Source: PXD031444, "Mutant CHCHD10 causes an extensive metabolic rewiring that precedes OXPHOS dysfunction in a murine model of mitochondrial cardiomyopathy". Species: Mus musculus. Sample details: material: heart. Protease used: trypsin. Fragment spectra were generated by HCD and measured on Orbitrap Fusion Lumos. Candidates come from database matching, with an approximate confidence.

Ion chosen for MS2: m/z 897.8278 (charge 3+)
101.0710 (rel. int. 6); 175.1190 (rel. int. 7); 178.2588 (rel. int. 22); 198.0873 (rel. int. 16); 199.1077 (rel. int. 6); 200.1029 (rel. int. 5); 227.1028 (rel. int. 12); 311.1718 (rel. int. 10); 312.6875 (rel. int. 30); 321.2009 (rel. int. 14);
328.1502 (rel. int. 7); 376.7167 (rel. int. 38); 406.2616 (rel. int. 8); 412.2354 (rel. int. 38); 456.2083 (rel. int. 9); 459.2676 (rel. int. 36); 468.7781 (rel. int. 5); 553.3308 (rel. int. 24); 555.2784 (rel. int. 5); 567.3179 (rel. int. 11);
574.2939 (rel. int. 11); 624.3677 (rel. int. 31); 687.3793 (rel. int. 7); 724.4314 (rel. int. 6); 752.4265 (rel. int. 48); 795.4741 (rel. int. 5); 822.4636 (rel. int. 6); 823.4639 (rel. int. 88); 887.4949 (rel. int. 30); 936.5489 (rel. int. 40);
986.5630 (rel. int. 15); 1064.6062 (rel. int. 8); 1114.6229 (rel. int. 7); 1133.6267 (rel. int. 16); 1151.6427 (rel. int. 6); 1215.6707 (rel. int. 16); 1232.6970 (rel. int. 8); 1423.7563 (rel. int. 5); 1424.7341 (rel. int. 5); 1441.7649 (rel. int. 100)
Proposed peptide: [+304.2071]-TFAQALQSVPETQVSILDNGLR
Probability: 0.99
Elemental formula: C112[13C]7H196N30[15N]2O38
Theoretical neutral mass: 2690.4564 Da
Precursor error: +1.9 ppm
Bond coverage: 17 of 21
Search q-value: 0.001
Species: Mus musculus
Peptide ends: one end was not made by the enzyme
Stretches of unproven order: P10-E11, S15-I16, N19-L21
Identified fragments: 101.0710 = Q immonium | 175.1190 = y1 | 199.1077 = int. PE-CO | 200.1029 = int. AQ | 227.1028 = int. PE | 328.1502 = int. PET | 406.2616 = b1 | 456.2083 = int. PETQ | 459.2676 = y4 | 553.3308 = b2 | 555.2784 = int. PETQV | 574.2939 = y5 | 624.3677 = b3 | 687.3793 = y6 | 724.4314 = a4 | 752.4265 = b4 | 795.4741 = a5 | 823.4639 = b5 | 887.4949 = y8 | 936.5489 = b6 | 986.5630 = y9 | 1064.6062 = b7 | 1114.6229 = y10 | 1133.6267 = b8-H2O | 1151.6427 = b8 | 1215.6707 = y11 | 1232.6970 = b9-H2O | 1423.7563 = y13-H2O | 1424.7341 = y13-NH3 | 1441.7649 = y13